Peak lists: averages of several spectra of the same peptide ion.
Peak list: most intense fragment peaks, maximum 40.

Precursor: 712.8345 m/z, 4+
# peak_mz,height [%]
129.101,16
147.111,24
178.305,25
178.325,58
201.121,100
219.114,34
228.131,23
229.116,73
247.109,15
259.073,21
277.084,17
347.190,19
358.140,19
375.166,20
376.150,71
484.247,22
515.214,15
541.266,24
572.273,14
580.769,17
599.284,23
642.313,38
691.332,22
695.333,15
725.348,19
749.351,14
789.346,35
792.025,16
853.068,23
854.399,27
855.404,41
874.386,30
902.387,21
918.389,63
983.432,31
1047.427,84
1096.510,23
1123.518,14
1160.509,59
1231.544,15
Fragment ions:
147.111 → y1
347.190 → y3
484.247 → y4
541.266 → y5
642.313 → y6
789.346 → y7
918.389 → y8
1047.427 → y9
1160.509 → y10
580.769 → y10++
1231.544 → y11
1123.518 → y20++
749.351 → y20+++
792.025 → y21+++
229.116 → b2
376.150 → b3
129.101 → y1-H2O
725.348 → y7-CH4SO
854.399 → y8-CH4SO
983.432 → y9-CH4SO
515.214 → y9-H2O++
1096.510 → y10-CH4SO
358.140 → b3-H2O
691.332 → b12-H2O++
201.121 → a2
219.114 → int M(+15.99)V-CO
228.131 → int VQ
247.109 → int M(+15.99)V
259.073 → int EM(+15.99)-H2O
277.084 → int EM(+15.99)
375.166 → int M(+15.99)VQ
Best hit: VEM(+15.99)VQIVRPEDSM(+15.99)AALEEM(+15.99)TGHAEK (prob. 99%)
Formula: C117H194N32O44S3
Matched intensity: 80%
Cleavages seen: 14 of 24
Protein: Serine--tRNA ligase (serS, P0A8L1)
Order taken from the database: V1-E2, I6-A14, A23-E24

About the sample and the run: The sample under study is from Escherichia coli. Note that fragmentation was by HCD.